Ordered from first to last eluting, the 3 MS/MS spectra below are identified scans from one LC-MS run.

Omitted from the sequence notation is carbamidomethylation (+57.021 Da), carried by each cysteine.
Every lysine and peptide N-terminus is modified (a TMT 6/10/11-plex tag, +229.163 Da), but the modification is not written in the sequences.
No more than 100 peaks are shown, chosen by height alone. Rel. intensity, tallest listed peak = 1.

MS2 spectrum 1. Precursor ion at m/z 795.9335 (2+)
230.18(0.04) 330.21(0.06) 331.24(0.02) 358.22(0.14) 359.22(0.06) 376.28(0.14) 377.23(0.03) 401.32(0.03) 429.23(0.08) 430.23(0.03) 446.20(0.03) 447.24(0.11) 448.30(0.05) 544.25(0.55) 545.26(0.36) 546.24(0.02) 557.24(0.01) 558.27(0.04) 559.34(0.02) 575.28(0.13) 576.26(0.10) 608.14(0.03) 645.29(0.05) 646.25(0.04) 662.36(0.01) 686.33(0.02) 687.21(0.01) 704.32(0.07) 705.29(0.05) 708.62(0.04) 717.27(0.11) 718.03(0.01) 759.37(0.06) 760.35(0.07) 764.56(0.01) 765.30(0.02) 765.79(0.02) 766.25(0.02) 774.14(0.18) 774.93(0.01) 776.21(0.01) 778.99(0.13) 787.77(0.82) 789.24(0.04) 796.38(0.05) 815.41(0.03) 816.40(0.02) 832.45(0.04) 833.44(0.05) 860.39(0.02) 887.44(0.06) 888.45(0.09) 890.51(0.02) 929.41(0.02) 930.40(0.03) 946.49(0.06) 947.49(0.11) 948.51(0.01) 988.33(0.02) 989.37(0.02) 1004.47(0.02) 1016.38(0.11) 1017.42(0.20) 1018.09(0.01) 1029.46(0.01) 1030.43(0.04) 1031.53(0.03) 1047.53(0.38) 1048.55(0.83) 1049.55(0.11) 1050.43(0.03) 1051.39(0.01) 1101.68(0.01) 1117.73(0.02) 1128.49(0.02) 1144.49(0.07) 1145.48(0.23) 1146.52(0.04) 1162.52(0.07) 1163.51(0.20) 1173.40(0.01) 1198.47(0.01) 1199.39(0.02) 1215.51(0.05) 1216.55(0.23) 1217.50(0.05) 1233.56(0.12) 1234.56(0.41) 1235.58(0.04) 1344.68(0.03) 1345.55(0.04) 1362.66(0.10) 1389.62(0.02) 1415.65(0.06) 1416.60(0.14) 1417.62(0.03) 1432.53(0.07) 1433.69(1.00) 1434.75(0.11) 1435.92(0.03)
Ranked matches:
- QADTNQEQAK [0.99]
Identified fragments:
330.21: a_1
358.22: b_1
376.28: y_1
377.23: y_1 iso1
401.32: a_2
447.24: y_2
544.25: b_3
558.27: y_3-NH3
575.28: y_3
645.29: b_4
704.32: y_4
759.37: b_5
787.77: p-NH3++
815.41: y_5-NH3
832.45: y_5
887.44: b_6
946.49: y_6
1016.38: b_7
1030.43: y_7-NH3
1031.53: y_7-NH3 iso1
1047.53: y_7
1145.48: y_8-NH3
1146.52: y_8-NH3 iso1
1162.52: y_8
1215.51: b_9
1216.55: y_9-NH3
1217.50: y_9-NH3 iso1
1233.56: y_9

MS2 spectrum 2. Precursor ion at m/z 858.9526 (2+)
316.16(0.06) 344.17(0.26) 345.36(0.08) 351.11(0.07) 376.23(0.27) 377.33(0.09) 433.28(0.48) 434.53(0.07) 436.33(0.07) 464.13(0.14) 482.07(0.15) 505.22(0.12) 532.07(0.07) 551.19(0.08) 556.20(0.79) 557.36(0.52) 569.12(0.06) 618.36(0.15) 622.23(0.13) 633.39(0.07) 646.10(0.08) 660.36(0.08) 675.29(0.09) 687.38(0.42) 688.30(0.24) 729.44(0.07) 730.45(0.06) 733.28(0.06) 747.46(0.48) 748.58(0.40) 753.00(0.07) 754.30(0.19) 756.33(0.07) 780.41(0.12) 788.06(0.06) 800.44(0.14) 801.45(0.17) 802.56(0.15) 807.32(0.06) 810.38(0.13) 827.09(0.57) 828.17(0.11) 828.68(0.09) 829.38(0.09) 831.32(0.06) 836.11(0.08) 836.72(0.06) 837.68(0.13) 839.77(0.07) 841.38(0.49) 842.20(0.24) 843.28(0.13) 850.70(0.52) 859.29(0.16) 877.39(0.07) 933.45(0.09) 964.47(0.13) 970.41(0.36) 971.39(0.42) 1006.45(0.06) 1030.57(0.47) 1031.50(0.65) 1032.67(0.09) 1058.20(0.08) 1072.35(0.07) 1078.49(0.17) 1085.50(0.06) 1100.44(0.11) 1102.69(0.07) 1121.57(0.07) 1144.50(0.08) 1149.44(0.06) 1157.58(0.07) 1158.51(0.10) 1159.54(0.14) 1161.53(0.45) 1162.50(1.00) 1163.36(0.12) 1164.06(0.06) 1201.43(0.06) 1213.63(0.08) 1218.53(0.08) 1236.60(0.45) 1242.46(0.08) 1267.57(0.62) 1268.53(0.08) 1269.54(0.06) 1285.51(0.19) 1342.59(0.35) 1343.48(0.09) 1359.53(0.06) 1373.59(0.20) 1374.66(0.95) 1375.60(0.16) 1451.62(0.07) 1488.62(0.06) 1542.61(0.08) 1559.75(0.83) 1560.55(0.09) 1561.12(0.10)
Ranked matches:
- NPDMPADELEK [0.99]
Identified fragments:
316.16: a_1
344.17: b_1
376.23: y_1
377.33: y_1 iso1
505.22: y_2
556.20: b_3
618.36: y_3
687.38: b_4 or y_10++
729.44: y_4-H2O
747.46: y_4
756.33: a_5
933.45: y_6
970.41: b_7
1030.57: y_7
1144.50: y_8-NH3
1161.53: y_8
1373.59: y_10

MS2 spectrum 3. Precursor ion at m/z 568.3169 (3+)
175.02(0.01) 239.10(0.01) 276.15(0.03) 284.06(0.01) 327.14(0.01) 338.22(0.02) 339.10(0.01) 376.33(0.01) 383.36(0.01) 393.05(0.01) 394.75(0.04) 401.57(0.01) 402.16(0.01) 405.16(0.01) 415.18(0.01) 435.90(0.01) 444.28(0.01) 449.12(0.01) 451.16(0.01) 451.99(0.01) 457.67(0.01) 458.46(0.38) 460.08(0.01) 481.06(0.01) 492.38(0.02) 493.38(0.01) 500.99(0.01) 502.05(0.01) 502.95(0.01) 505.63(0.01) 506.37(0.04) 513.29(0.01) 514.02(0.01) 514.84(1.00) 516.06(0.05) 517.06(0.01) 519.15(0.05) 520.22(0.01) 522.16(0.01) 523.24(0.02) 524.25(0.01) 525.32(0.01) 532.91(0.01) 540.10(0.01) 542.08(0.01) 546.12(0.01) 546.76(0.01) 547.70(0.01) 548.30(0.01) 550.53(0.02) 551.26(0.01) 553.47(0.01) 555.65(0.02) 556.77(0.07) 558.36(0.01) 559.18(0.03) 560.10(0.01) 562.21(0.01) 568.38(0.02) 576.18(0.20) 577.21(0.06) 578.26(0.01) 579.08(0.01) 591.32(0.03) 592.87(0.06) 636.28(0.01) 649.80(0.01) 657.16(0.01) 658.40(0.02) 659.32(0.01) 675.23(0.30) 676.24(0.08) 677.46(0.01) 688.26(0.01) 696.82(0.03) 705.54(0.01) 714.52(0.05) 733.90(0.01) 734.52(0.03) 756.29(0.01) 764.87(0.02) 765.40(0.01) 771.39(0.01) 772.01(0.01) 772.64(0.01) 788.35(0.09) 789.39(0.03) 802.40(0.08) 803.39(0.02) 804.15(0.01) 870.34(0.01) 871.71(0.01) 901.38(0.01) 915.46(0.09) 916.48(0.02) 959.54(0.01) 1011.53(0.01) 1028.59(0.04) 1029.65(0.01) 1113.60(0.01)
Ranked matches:
- FVDPNLLVGNETR [0.99]
Identified fragments:
276.15: y_2
394.75: y_7++
458.46: b_6++
514.84: b_7++
519.15: y_4
520.22: y_4 iso1
556.77: y_10++
559.18: y_5-NH3
560.10: y_5-NH3 iso1
576.18: y_5
577.21: y_5 iso1
591.32: b_3
592.87: b_9++
675.23: y_6
676.24: y_6 iso1
714.52: b_11++
764.87: b_12++
788.35: y_7
789.39: y_7 iso1
802.40: b_5
803.39: b_5 iso1
915.46: b_6
916.48: b_6 iso1
1028.59: b_7
1029.65: b_7 iso1

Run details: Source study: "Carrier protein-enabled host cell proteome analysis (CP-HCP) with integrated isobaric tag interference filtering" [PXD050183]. The sample comes from Escherichia coli. Recorded for this sample: strain: DH5-alpha; material: cell lysate digest; medium: LB broth. Cleaved with trypsin. The instrument in this experiment was Orbitrap Fusion; ions were fragmented by CID. Fragment masses are of low resolution, good to about 0.5 m/z.